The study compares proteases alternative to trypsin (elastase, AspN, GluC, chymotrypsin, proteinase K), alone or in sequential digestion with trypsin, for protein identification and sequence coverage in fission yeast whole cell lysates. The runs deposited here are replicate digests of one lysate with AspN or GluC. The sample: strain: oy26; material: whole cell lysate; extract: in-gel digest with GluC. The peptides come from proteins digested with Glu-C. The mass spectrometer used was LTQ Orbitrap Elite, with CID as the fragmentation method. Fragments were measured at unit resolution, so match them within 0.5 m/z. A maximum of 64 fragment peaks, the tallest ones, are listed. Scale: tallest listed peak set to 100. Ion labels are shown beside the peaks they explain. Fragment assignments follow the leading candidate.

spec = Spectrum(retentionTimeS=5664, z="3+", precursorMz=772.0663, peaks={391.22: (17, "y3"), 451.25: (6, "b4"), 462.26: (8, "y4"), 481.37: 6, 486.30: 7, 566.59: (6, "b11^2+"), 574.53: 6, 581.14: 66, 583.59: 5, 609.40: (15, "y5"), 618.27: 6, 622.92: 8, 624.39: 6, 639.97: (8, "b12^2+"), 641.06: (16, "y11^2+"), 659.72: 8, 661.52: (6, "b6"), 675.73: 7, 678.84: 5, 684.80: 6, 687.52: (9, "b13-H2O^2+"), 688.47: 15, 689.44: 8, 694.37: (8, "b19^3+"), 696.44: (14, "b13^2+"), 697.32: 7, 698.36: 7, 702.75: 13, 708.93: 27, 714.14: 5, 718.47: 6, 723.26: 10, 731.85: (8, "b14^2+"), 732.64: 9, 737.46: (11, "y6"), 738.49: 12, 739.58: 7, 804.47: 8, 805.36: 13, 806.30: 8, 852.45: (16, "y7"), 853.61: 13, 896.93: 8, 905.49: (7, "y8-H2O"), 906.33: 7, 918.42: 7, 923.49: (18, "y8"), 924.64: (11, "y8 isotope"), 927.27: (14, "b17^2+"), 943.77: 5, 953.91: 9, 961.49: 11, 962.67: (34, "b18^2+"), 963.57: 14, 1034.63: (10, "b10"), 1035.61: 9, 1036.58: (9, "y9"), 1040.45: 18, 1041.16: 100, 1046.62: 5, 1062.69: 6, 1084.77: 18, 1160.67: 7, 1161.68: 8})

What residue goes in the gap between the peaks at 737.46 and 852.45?
Spacing 114.99 -> aspartate (D), residue mass 115.03.

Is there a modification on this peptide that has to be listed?
Modifications to report: none.

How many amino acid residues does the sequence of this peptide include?
It contains 21 residues.

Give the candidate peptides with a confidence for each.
{"LIHSPIASTNPFLADQFARSE": "99%"}

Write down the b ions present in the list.
b4, b6, b10, b11, b12, b13, b14, b17, b18 and b19.

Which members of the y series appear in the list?
y3, y4, y5, y6, y7, y8, y9 and y11.

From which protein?
Protein sip5 (sip5, O74775), residues 487 to 507.

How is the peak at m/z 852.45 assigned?
m/z 852.45 corresponds to y7, i.e. the last 7 residues (DQFARSE), charge 1+.